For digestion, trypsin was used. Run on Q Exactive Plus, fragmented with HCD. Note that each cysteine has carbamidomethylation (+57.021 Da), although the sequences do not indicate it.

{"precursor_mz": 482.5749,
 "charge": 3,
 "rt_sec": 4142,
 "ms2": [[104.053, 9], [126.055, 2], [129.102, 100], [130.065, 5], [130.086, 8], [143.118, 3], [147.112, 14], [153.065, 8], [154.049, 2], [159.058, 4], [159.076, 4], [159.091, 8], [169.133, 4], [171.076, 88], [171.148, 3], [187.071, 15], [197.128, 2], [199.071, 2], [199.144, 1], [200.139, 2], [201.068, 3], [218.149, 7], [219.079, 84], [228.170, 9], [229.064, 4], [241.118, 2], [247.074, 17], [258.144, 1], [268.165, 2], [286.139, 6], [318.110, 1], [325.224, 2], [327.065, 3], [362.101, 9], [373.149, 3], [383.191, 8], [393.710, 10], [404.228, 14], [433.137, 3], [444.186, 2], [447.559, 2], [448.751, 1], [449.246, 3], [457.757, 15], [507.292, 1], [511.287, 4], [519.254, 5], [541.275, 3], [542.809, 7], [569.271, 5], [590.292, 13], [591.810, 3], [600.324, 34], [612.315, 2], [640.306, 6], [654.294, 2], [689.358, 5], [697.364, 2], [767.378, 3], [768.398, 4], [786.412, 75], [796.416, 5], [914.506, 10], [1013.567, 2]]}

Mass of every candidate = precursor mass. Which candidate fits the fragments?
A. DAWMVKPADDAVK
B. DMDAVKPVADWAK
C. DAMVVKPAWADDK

B, peptide DMDAVKPVADWAK. b and y ions matched: 3 for A, 17 for B and 3 for C.

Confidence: high, 99%
Peaks accounted for: 104.05 Imm-M, 129.10 y1-H2O+, 130.09 y1-NH3+, 147.11 y1+, 159.08 int. DA-CO, 159.09 Imm-W, 169.13 int. PV-CO, 187.07 int. DA, 197.13 int. PV, 200.14 y2-H2O+, 218.15 y2+, 219.08 a2+, 228.17 int. VK, 229.06 b2-H2O+, 247.07 b2+, 268.17 int. PVA, 286.14 int. DAV, 318.11 int. MDA, 325.22 int. VKP, 362.10 b3+, 373.15 int. ADW, 383.19 int. PVAD, 393.71 y7++, 404.23 y3+, 433.14 b4+, 444.19 int. ADWA, 448.75 y8-H2O++, 449.25 y8-NH3++, 457.76 y8++, 507.29 y9++, 519.25 y4+, 542.81 y10++, 569.27 int. PVADW, 590.29 y5+, 591.81 y11-NH3++, 600.32 y11++, 640.31 int. PVADWA, 689.36 y6+, 768.40 y7-H2O+, 786.41 y7+, 914.51 y8+, 1013.57 y9+